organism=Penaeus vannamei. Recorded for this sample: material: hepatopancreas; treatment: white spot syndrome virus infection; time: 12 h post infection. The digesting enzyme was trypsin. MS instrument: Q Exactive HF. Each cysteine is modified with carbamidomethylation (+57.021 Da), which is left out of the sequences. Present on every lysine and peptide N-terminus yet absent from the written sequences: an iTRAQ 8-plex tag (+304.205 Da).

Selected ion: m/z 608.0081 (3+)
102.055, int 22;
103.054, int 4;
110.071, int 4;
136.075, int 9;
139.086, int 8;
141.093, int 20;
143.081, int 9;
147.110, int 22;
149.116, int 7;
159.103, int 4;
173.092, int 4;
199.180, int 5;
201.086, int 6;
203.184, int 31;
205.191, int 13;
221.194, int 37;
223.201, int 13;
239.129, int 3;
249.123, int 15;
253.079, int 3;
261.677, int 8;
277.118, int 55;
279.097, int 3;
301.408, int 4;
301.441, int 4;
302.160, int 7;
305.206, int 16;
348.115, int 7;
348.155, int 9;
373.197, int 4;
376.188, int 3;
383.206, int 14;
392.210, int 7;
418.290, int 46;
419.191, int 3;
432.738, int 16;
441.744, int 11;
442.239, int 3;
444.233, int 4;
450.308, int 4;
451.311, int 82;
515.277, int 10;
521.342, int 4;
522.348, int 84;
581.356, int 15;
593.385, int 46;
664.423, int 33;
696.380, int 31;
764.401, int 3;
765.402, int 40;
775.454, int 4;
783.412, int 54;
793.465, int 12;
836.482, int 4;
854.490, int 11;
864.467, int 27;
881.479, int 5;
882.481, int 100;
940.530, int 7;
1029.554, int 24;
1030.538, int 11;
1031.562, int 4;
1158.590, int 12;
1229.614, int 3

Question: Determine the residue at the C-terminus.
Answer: Residue: lysine (K).

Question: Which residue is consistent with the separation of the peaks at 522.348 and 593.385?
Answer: Gap 71.037: alanine (A), residue mass 71.037.

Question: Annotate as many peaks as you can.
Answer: y1 at 451.311 | y2 at 522.348 | y2++ at 261.677 | y3 at 593.385 | y4 at 664.423 | y5 at 793.465 | y6 at 940.530 | b1 at 418.290 | b2 at 581.356 | b3 at 696.380 | b4 at 783.412 | b5 at 882.481 | b6 at 1029.554 | b7 at 1158.590 | b8 at 1229.614 | y5-H2O at 775.454 | b4-H2O at 765.402 | b5-H2O at 864.467 | internal-AA at 143.081 | internal-EA-CO at 173.092 | internal-EA at 201.086 | internal-FE-CO at 249.123 | internal-FE at 277.118 | internal-YD at 279.097 | internal-FEA at 348.155 | internal-FEAA at 419.191 | immonium E at 102.055 | immonium Y at 136.075

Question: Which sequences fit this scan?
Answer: LYDSVFEAAAK (confidence 99%)

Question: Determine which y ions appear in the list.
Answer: y1, y2, y3, y4, y5 and y6.

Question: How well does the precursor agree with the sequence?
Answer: The computed m/z is 608.0117; the error is therefore -6.0 ppm.

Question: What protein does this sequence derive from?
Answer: glutamate carboxypeptidase II (C7M84_003149, A0A423TNU3), residues 475 to 485.

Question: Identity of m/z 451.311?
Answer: At m/z 451.311 the ion is y1, which denotes the last residue (K), charge 1+.